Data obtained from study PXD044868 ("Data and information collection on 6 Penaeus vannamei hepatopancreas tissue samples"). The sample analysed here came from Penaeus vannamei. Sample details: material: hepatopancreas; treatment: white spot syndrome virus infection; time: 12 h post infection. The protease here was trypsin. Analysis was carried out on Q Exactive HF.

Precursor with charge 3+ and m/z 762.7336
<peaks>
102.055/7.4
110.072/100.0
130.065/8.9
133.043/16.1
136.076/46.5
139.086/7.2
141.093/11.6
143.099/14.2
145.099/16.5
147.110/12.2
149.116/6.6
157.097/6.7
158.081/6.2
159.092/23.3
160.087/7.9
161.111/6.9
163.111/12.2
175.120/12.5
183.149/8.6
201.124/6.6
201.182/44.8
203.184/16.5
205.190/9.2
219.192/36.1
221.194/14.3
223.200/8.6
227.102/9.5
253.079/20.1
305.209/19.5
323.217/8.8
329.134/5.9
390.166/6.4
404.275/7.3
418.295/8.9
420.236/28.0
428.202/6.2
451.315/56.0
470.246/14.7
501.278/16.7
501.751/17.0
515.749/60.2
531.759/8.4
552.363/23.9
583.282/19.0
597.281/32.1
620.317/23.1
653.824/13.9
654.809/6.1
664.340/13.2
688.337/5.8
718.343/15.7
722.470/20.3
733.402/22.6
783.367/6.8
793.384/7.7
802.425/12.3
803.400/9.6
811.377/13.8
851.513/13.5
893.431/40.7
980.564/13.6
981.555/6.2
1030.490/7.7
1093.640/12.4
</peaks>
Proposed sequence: [iTRAQ8plex]-DAEIC[Carbamidomethyl]HYLEEGLTK[iTRAQ8plex] - 99%
PTMs: an iTRAQ 8-plex tag on the N-terminus, carbamidomethylation on C5 and an iTRAQ 8-plex tag on K14
Backbone bonds with an ion: 12 of 13
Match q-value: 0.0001
Source protein: Putative ferritin light-chain subunit (C7M84_023354, A0A3R7MQT1)
Taxon: Penaeus vannamei
Peptide ends: one end was not made by the enzyme
Explained peaks:
<peaks>
102.055/7.4 imm. E
110.072/100.0 imm. H
130.065/8.9 ?
133.043/16.1 imm. C(cam)
136.076/46.5 imm. Y
139.086/7.2 ?
141.093/11.6 ?
143.099/14.2 ?
145.099/16.5 ?
147.110/12.2 ?
149.116/6.6 ?
157.097/6.7 ?
158.081/6.2 ?
159.092/23.3 ?
160.087/7.9 ?
161.111/6.9 ?
163.111/12.2 ?
175.120/12.5 ?
183.149/8.6 ?
201.124/6.6 ?
201.182/44.8 ?
203.184/16.5 ?
205.190/9.2 ?
219.192/36.1 ?
221.194/14.3 ?
223.200/8.6 ?
227.102/9.5 ?
253.079/20.1 ?
305.209/19.5 ?
323.217/8.8 ?
329.134/5.9 ?
390.166/6.4 ?
404.275/7.3 ?
418.295/8.9 ?
420.236/28.0 b1
428.202/6.2 ?
451.315/56.0 y1
470.246/14.7 ?
501.278/16.7 ?
501.751/17.0 ?
515.749/60.2 b6^2
531.759/8.4 ?
552.363/23.9 y2
583.282/19.0 ?
597.281/32.1 b7^2
620.317/23.1 b3
653.824/13.9 b8^2
654.809/6.1 ?
664.340/13.2 ?
688.337/5.8 ?
718.343/15.7 b9^2
722.470/20.3 y4
733.402/22.6 b4
783.367/6.8 ?
793.384/7.7 ?
802.425/12.3 ?
803.400/9.6 ?
811.377/13.8 b11^2
851.513/13.5 y5
893.431/40.7 b5
980.564/13.6 ?
981.555/6.2 ?
1030.490/7.7 b6
1093.640/12.4 y7
</peaks>